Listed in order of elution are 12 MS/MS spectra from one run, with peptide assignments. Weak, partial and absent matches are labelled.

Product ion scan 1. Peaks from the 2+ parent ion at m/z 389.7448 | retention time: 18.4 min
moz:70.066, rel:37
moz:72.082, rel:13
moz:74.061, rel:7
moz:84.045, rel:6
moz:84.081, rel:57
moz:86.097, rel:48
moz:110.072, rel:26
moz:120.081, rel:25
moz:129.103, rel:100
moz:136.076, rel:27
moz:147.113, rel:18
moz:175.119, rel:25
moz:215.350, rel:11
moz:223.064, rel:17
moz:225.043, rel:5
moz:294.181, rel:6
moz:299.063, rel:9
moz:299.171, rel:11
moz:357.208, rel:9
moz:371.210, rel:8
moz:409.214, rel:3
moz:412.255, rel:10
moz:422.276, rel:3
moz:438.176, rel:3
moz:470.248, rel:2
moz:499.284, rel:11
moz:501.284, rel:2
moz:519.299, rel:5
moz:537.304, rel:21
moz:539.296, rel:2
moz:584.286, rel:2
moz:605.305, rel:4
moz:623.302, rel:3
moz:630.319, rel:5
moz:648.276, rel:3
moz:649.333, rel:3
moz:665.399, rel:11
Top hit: not identified

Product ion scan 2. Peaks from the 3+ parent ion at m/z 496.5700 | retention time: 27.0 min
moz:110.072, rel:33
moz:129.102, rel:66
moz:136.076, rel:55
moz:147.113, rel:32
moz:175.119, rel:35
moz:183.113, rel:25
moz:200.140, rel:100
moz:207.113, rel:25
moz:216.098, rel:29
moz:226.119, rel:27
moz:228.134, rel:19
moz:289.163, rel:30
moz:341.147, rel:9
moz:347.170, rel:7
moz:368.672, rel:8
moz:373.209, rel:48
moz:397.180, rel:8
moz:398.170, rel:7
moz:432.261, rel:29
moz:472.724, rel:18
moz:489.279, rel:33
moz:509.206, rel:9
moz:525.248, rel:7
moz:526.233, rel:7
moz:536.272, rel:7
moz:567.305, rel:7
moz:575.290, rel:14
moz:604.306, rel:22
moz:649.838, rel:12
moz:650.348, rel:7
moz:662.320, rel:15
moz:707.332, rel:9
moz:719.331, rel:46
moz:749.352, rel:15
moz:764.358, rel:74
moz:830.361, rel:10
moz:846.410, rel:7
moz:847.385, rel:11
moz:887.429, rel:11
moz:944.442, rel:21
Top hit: NTAGAQPQDDSIGGR picked at isotope +1
Conf.: 99%
Marked peaks:
719.331	y7
175.119	y1
489.279	y5
289.163	y3
216.098	b2
604.306	y6
944.442	y9
228.134	internal IGG
472.724	y9++
847.385	y8
830.361	y8-NH3
341.147	internal PQD
397.180	b5-H2O
525.248	b6-H2O
526.233	b6-NH3
398.170	b5-NH3

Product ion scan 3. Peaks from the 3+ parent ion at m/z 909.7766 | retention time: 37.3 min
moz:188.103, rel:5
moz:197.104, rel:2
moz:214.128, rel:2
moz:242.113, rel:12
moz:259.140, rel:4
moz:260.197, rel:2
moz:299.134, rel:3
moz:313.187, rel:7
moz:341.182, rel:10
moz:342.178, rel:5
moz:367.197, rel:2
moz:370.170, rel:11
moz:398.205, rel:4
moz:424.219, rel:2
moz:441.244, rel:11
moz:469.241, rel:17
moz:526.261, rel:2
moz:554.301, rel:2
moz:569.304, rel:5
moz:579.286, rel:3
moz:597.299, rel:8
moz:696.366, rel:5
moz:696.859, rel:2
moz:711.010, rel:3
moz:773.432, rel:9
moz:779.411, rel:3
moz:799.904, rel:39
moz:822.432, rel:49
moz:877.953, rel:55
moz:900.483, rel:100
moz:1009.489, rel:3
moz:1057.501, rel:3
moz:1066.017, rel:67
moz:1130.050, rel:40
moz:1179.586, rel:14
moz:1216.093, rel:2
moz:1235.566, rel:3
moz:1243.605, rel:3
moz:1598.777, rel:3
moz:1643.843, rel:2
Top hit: GT(-h2o)TQVQGGTAEHRPRNTPFMGIM(ox)DK
Conf.: 15%
Next best: GTT(-h2o)QVQGGTAEHRPRNTPFMGIM(ox)DK, 15%; GT(-h2o)TQVQGGTAEHRPRNTPFM(ox)GIMDK, 10%
Marked peaks under the best match:
1066.017	y19++
1130.050	y20++
469.241	b5
1179.586	y21++
242.113	b3
441.244	a5
370.170	b4
597.299	b6
342.178	a4
569.304	a6
1057.501	y19-NH3++
579.286	y5
1243.605	y22++
1009.489	b19++

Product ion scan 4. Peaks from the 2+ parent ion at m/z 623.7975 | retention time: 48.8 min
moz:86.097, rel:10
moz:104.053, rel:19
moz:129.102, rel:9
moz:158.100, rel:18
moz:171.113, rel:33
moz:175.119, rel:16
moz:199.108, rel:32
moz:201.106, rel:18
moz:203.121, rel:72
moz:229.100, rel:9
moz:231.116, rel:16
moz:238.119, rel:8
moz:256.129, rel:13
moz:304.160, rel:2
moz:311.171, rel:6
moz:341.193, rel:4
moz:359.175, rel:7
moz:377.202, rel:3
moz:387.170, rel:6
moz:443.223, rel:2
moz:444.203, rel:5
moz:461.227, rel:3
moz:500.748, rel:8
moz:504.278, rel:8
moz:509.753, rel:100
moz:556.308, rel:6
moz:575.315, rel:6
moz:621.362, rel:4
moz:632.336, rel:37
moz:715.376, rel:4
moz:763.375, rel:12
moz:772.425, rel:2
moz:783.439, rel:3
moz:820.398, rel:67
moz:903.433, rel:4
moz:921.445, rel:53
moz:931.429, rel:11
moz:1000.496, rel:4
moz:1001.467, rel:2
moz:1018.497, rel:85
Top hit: no confident match

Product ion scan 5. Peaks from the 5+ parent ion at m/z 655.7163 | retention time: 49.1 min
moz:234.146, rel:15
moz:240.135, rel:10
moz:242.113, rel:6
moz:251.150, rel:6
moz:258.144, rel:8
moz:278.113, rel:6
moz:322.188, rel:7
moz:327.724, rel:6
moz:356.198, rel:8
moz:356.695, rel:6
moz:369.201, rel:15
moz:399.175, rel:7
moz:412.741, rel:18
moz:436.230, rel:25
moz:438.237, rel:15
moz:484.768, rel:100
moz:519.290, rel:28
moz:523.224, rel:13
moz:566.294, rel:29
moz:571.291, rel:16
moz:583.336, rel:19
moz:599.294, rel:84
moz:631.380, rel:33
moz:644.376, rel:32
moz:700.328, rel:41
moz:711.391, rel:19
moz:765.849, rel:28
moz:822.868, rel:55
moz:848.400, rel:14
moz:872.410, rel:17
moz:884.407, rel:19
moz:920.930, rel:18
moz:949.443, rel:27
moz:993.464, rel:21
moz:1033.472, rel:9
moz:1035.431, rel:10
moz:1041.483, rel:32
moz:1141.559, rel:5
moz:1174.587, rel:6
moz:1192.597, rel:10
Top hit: EKGPSQPPTAAQPSGPVNMEETRPEGGYFSK picked at isotope +1
Conf.: 90%
Marked peaks:
822.868	y14++
700.328	y12++
1041.483	y19++
566.294	internal PPTAAQ
765.849	y13++
949.443	y17++
993.464	b20-H2O++
884.407	y8
920.930	y16++
872.410	y15++
571.291	y10++
234.146	y2
438.237	internal PPTAA
240.135	b2-H2O
1192.597	b12
258.144	b2
242.113	internal GPS
1174.587	b12-H2O
278.113	internal GGY
1141.559	y10

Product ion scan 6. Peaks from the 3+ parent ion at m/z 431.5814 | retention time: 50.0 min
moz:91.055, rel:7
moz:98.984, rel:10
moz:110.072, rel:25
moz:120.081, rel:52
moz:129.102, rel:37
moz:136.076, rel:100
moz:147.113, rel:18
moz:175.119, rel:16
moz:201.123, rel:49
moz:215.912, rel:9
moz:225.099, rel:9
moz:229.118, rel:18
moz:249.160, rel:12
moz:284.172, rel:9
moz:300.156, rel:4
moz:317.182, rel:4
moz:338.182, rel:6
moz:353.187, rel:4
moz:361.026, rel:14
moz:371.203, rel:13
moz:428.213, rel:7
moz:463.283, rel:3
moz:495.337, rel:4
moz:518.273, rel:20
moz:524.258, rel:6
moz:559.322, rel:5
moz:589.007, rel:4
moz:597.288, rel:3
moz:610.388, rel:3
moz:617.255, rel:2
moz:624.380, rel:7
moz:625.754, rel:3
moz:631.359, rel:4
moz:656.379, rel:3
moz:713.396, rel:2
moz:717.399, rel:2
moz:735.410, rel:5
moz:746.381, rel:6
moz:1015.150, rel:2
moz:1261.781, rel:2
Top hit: VEAQLQELQVK(+8)
Conf.: 80%
Marked peaks:
201.123	a2
229.118	b2
624.380	y5
428.213	b4
735.410	y6-NH3
300.156	b3
495.337	y4

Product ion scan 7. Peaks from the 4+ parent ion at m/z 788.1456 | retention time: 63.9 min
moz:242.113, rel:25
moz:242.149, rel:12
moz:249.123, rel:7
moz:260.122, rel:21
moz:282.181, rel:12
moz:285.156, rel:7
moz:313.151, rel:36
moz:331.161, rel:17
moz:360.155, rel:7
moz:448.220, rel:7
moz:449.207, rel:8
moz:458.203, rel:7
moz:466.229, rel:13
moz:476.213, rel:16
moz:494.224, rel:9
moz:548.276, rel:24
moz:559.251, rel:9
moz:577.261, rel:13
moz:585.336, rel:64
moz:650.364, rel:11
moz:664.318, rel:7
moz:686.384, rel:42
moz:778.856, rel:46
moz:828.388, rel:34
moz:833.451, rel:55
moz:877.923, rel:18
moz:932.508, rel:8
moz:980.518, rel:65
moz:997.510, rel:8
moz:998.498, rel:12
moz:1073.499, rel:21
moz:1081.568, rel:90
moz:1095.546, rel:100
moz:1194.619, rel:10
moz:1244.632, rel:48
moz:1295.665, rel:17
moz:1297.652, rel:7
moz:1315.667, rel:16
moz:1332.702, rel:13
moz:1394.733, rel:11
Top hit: MKETAHSVLGSDANDVVVTVPFDFGEKQK picked at isotope +1
Conf.: 90%
Marked peaks:
1095.546	y9
778.856	b15++
828.388	b16++
548.276	y9++
877.923	b17++
1295.665	y11
998.498	y8
1394.733	y12
1194.619	y10
997.510	b9
360.155	internal PFD
664.318	b13++

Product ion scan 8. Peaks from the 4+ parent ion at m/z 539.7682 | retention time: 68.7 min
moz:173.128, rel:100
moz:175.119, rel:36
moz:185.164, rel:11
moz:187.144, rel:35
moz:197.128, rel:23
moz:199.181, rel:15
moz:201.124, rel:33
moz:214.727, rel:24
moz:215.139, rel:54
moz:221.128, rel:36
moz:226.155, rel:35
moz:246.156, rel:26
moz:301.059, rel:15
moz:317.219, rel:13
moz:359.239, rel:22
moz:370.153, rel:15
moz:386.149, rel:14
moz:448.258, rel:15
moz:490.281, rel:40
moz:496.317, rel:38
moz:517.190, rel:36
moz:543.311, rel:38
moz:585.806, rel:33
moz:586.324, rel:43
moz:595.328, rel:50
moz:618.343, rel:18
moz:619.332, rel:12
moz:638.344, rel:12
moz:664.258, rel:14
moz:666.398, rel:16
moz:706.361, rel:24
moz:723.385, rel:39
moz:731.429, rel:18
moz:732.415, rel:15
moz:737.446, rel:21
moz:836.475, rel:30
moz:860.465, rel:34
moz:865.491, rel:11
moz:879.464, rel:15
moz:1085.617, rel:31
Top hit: HTM(ox)MFSATFPKEIQMLAR picked at isotope +1
Conf.: 60%
Next best: HTMM(ox)FSATFPKEIQMLAR picked at isotope +1, 35%
Marked peaks under the best match:
490.281	y4
543.311	y9++
517.190	b4
175.119	y1
860.465	y7
1085.617	y9
246.156	y2
359.239	y3
618.343	y5
731.429	y6
664.258	b5
386.149	b3

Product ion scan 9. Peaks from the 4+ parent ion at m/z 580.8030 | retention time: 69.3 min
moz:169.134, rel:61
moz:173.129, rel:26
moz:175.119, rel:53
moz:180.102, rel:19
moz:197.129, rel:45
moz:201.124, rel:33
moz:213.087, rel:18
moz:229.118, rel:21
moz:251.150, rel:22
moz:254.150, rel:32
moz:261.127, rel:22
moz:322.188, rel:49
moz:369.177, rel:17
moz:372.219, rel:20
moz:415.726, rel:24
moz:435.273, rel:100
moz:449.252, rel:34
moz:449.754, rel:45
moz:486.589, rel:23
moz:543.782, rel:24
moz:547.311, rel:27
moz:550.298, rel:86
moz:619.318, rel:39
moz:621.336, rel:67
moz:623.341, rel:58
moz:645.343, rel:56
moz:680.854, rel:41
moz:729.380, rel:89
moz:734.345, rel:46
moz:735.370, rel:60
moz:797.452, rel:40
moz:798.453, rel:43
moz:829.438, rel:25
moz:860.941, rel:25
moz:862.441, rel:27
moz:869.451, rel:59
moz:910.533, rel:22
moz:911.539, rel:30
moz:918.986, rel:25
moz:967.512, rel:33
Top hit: SLRFDDKPDYSYLRQLFR picked at isotope +1
Conf.: 99%
Marked peaks:
435.273	y3
729.380	y11++
623.341	y9++
175.119	y1
322.188	y2
734.345	b6
680.854	y10++
619.318	b5
201.124	b2
862.441	b7
173.129	a2
486.589	y11+++

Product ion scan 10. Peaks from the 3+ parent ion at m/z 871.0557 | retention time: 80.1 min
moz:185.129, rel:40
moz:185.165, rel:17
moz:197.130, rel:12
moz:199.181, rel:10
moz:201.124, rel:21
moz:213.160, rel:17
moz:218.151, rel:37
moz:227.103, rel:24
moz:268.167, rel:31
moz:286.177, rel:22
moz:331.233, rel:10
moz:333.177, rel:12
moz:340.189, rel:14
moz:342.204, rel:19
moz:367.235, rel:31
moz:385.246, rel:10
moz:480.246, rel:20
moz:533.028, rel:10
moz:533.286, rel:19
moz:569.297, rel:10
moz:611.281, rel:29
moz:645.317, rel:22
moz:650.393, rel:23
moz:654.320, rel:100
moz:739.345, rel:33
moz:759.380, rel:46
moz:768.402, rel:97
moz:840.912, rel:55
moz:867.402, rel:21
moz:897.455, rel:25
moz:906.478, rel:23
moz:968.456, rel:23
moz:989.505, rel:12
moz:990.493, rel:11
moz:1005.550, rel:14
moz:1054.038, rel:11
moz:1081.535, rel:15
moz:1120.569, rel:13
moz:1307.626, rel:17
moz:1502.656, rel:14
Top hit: DEEEEWLYGGPWDVHVHSDLAK
Conf.: 90%
Marked peaks:
840.912	y15++
759.380	y14++
218.151	y2
897.455	y16++
906.478	y8
645.317	y11-NH3++
201.124	y2-NH3
1005.550	y9
1120.569	y10
990.493	y17++
331.233	y3

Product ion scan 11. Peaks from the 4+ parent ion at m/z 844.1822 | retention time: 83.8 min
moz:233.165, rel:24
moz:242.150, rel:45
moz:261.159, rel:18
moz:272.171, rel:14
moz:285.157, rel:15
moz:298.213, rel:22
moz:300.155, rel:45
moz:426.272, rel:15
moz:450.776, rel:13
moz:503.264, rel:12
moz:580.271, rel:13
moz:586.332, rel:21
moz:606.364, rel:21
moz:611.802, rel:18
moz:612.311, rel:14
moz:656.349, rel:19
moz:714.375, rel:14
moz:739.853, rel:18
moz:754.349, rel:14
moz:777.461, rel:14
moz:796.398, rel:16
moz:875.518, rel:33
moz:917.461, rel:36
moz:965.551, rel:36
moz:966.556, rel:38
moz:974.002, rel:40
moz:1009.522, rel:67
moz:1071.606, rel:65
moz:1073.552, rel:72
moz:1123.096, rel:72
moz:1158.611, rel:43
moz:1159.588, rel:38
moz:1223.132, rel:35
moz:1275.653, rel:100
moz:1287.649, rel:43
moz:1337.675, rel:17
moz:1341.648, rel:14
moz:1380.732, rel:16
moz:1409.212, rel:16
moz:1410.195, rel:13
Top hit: ALIQMGSVEEAVQALIELHNHDLGENHHLR
Conf.: 90%
Marked peaks:
1123.096	y19++
1073.552	y18++
1009.522	y17++
242.150	internal IQ
300.155	internal EAV
1158.611	y20++
1287.649	y22++
974.002	y16++
917.461	y15++
1223.132	y21++
298.213	b3
739.853	y12++
796.398	y13++
1409.212	y25++
426.272	b4
1341.648	y11

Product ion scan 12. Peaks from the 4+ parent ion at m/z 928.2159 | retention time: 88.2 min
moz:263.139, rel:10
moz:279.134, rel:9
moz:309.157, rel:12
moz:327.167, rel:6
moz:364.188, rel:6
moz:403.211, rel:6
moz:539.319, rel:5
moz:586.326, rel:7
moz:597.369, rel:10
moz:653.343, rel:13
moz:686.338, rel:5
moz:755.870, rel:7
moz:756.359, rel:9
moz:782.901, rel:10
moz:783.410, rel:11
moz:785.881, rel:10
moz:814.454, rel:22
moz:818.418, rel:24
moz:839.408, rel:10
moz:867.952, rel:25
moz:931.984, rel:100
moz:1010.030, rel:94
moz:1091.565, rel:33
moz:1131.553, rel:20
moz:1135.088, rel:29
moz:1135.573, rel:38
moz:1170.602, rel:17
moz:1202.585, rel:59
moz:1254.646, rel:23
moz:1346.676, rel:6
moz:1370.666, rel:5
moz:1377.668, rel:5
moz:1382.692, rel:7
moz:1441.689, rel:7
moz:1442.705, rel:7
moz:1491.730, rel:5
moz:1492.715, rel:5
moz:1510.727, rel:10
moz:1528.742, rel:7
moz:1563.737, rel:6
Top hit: VYTADPYHALAPAASYGVGAVASLYR(me2)GGYSRFAPY
Conf.: 30%
Next best: VYTADPYHALAPAASYGVGAVASLYRGGYSR(me2)FAPY, 5%
Marked peaks under the best match:
931.984	y17++
1010.030	y19++
1202.585	b11
1091.565	y20++
1135.088	y21++
867.952	y15++
818.418	y14++
1254.646	y24++
1131.553	b10
1170.602	y22++
653.343	y5
263.139	b2
782.901	y13++
1510.727	b15-H2O
279.134	y2
755.870	b15-H2O++
1528.742	b15
327.167	internal PAAS
364.188	b3
1370.666	b13

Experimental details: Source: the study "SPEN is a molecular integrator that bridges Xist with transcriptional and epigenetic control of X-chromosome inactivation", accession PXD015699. Sample source (organism): Mus musculus. The sample: material: nuclear extract; extract: GFP-trap immunoprecipitate. The digesting enzyme was trypsin. Fragment spectra were generated by HCD and measured on Q Exactive HF-X.